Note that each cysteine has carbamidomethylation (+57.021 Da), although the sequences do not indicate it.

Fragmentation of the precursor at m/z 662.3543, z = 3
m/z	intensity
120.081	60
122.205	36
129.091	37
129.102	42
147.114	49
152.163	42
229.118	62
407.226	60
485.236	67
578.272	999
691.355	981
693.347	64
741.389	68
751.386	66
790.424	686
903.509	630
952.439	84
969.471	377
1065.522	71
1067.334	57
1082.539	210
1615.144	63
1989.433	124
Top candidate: IDGVDQLNNILVIGMTNR (confidence 90%)
Formula: C84H145N25O28S; Monoisotopic mass: 1984.0412 Da; Backbone bonds with an ion: 6 of 17; Neutral mass: 1984.041 Da; Order taken from the database: I1-D2, G3-N9, G14-R18
Fragment assignments:
120.081	60	?
122.205	36	?
129.091	37	?
129.102	42	?
147.114	49	?
152.163	42	?
229.118	62	b2
407.226	60	?
485.236	67	?
578.272	999	y5
691.355	981	y6
693.347	64	?
741.389	68	?
751.386	66	?
790.424	686	y7
903.509	630	y8
952.439	84	b9-NH3
969.471	377	b9
1065.522	71	b10-NH3
1067.334	57	?
1082.539	210	b10
1615.144	63	?
1989.433	124	?

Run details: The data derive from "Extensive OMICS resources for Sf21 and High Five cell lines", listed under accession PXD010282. Species in the dataset: Spodoptera frugiperda and Trichoplusia ni. Sample details: strain: High Five; material: cells; extract: tryptic peptides, high pH reversed-phase prefractionated; method: MaxQuant Andromeda peak list, HCD FTMS. The proteins were cleaved with trypsin. Fragment peaks have been charge-reduced to 1+ wherever their charge could be determined.